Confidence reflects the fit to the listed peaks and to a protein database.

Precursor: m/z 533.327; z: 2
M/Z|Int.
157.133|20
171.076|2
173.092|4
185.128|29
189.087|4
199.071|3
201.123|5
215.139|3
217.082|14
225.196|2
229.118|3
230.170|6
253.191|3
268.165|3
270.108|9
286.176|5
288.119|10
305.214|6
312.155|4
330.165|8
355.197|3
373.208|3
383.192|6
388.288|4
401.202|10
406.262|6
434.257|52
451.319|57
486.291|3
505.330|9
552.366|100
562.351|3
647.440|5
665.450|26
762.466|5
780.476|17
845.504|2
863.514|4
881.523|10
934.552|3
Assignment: LATDLTK[+304.2071]
Assignment confidence: 0.99
Modifications: a TMTpro tag on K7 | Formula: C41[13C]7H85N9[15N]2O15 | Organism: Mus musculus | Measured neutral mass: 1064.639 Da
Peak identities: 552.366 (y2); 451.319 (y1); 185.128 (b2); 665.450 (y3); 157.133 (a2); 780.476 (y4); 217.082 (internal-TD); 401.202 (b4); 288.119 (internal-ATD); 881.523 (y5); 270.108 (internal-ATD-H2O); 330.165 (internal-TDL); 383.192 (b4-H2O); 305.214 (intact tag); 647.440 (y3-H2O); 762.466 (y4-H2O); 286.176 (b3); 201.123 (internal-DL-CO); 189.087 (internal-TD-CO); 863.514 (y5-H2O); 173.092 (internal-AT); 312.155 (internal-TDL-H2O); 373.208 (a4); 229.118 (internal-DL); 215.139 (internal-LT); 934.552 (y6-H2O); 199.071 (internal-TD-H2O); 268.165 (b3-H2O)

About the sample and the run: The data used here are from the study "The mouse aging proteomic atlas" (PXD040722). Taxonomy: Mus musculus. Tissue pulverised in liquid nitrogen; whole-tissue lysate in Laemmli buffer or low-soluble fraction after SDS/water washes; S-Trap trypsin digestion, TMT16plex labelling, high-pH RP fractionation; nano-LC C18 on Orbitrap Fusion Lumos, positive DDA. Recorded for this sample: strain: C57BL/6J; genotype: wild type; mixed in run: ages 6, 15, 24 and 30 months. The digestion used trypsin. Instrument of acquisition: Orbitrap Fusion Lumos.